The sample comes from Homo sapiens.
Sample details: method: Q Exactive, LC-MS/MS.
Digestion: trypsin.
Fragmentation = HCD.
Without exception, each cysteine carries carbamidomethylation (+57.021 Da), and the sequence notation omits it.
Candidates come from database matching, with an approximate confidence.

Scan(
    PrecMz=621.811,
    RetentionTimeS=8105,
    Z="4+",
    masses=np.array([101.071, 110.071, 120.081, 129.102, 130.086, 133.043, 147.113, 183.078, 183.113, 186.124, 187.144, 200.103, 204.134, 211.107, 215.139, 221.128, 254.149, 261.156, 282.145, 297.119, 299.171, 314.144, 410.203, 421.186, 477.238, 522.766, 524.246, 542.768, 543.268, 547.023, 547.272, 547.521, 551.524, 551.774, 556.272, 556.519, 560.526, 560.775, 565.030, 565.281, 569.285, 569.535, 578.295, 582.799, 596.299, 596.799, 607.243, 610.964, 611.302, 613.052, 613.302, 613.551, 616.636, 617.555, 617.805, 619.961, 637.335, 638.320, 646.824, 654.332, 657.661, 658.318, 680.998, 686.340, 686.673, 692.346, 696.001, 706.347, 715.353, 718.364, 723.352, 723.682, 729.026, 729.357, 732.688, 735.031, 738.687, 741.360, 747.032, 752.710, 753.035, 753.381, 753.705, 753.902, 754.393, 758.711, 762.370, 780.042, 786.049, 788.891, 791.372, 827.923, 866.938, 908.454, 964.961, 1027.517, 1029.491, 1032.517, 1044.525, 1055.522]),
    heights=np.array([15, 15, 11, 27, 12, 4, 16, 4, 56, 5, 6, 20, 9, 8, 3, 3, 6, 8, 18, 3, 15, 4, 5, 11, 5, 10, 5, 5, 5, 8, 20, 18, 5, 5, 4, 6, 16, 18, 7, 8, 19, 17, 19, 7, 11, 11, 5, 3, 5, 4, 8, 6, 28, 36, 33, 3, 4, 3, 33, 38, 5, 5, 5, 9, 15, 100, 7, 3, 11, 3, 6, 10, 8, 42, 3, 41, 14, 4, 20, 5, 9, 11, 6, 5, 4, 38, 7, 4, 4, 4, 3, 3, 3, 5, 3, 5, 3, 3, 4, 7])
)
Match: (-17.03)-QVAQNLDRFHTFPRLAGECGGK
Match probability: 99%
Calculated mass: 2483.2128 Da; Share of listed intensity explained: 66%; Backbone bonds with an ion: 16 of 21; From protein: Delta-1-pyrroline-5-carboxylate dehydrogenase, mitochondrial (ALDH4A1, P30038); Protein's organism: Homo sapiens; Precursor neutral mass: 2483.215 Da; Stretches of unproven order: Q1-V2, P13-R14, L15-E18
Fragment ions: 101.07 [immonium Q]; 110.07 [immonium H]; 120.08 [immonium F]; 129.10 [y1-H2O]; 130.09 [y1-NH3]; 133.04 [immonium C(cam)]; 147.11 [y1]; 183.11 [a2]; 186.12 [y2-H2O]; 200.10 [internal AQ]; 204.13 [y2]; 211.11 [b2]; 254.15 [a3]; 261.16 [y3]; 282.15 [b3]; 299.17 [internal VAQ]; 314.14 [internal AQN]; 410.20 [b4]; 421.19 [y4]; 477.24 [y13^3]; 522.77 [y10^2]; 524.25 [b5]; 551.52 [y19^4]; 551.77 [y19^4 iso1]; 569.29 [y20^4]; 569.54 [y20^4 iso1]; 578.30 [y15^3]; 596.30 [y11^2]; 596.80 [b10^2]; 616.64 [y16^3]; 617.56 [parent-NH3^4]; 617.81 [parent-NH3^4 iso1]; 637.34 [b6]; 638.32 [b11-H2O^2]; 646.82 [y12^2]; 654.33 [y17^3]; 692.35 [y18^3]; 706.35 [y13-H2O^2]; 715.35 [y13^2]; 735.03 [y19^3]; 758.71 [y20^3]; 780.04 [b21^3]; 788.89 [y14^2]; 791.37 [y8]; 866.94 [y15^2]; 908.45 [b8]; 1032.52 [b18^2]; 1044.53 [y10]; 1055.52 [b9]